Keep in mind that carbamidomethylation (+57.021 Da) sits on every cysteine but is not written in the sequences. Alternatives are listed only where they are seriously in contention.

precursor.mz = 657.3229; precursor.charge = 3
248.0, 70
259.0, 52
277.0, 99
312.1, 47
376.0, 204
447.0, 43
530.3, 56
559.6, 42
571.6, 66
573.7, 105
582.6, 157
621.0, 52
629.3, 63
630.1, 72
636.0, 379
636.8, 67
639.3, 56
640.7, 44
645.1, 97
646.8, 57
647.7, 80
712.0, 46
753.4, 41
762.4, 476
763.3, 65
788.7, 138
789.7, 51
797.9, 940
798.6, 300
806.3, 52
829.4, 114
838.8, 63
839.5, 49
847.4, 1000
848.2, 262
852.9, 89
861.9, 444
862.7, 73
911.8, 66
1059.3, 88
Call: M(ox)EVATEEPHTPIKQDTK, 99%
Modifications: oxidation on M1; Theoretical neutral mass: 1968.9463 Da; Precursor error: +0.3 ppm; Cleavages seen: 8 of 16; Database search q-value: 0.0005; From protein: inorganic diphosphatase (KP509_30G003600, A0A8T2R073); Observed mass: 1968.947 Da; Residues the ladder does not order: P8-T10, P11-D15, T16-K17
Ion assignments: 847.4 y15(2+), 797.9 y14(2+), 762.4 y13(2+), 861.9 b15(2+), 376.0 b3, 582.6 y10(2+), 788.7 y14-H2O(2+), 829.4 y7, 573.7 y10-H2O(2+), 277.0 b2, 852.9 b15-H2O(2+), 248.0 y2, 911.8 y16(2+), 530.3 b5-H2O, 806.3 b7, 259.0 b2-H2O, 712.0 y12(2+), 447.0 b4, 753.4 y13-H2O(2+)

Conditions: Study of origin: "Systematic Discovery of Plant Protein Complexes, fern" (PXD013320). The sample under study is from Ceratopteris richardii. Conditions of this sample: run type: fraction series; material: frond extract; extract: native extract, size exclusion chromatography. Protease for the digest: trypsin. Instrument: Orbitrap Fusion. The fragment scans are low resolution (about ±0.5 m/z).